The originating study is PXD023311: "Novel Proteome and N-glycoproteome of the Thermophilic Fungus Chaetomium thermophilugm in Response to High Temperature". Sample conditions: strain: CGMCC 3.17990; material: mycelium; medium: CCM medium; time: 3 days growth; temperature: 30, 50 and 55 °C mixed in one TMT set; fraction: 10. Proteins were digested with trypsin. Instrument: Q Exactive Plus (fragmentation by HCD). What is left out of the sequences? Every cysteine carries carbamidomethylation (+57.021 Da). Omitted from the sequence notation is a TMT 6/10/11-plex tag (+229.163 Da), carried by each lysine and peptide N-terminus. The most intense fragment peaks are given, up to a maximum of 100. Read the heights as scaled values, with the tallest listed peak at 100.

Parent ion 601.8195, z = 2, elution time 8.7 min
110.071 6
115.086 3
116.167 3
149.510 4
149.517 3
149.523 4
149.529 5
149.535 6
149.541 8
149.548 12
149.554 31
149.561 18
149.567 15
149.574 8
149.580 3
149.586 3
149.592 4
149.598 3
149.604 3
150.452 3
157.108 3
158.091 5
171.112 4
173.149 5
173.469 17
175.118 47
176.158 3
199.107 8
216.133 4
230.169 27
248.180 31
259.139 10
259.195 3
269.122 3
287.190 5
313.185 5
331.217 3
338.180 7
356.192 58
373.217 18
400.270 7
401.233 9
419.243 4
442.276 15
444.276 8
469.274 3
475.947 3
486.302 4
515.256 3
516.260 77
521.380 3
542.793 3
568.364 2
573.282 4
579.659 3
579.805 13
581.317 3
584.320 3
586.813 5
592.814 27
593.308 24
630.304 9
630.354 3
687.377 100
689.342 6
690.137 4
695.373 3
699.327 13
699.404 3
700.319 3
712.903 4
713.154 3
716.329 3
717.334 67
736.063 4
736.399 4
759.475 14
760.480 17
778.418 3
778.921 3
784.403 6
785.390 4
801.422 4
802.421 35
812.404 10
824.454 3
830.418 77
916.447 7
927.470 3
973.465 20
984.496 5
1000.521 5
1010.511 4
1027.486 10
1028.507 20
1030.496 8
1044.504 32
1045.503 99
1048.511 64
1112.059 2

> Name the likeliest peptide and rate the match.
GNDGGSIPTR - 0.99

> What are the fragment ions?
175.118 y(1), 373.217 y(3), 486.302 y(4), 630.354 y(6), 687.377 y(7), 916.447 y(9), 287.190 b(1), 401.233 b(2), 516.260 b(3), 573.282 b(4), 630.304 b(5), 717.334 b(6), 830.418 b(7), 927.470 b(8), 157.108 y(1)-H2O, 158.091 y(1)-NH3, 259.139 y(2)-NH3, 356.192 y(3)-NH3, 469.274 y(4)-NH3, 699.327 b(6)-H2O, 812.404 b(7)-H2O, 1010.511 b(9)-H2O, 259.195 a(1), 689.342 a(6), 802.421 a(7), 592.814 parent-H2O²⁺, 593.308 parent-NH3²⁺, 171.112 int(PT-CO), 199.107 int(PT), 230.169 whole tag

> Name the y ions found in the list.
y1, y3, y4, y6, y7 and y9.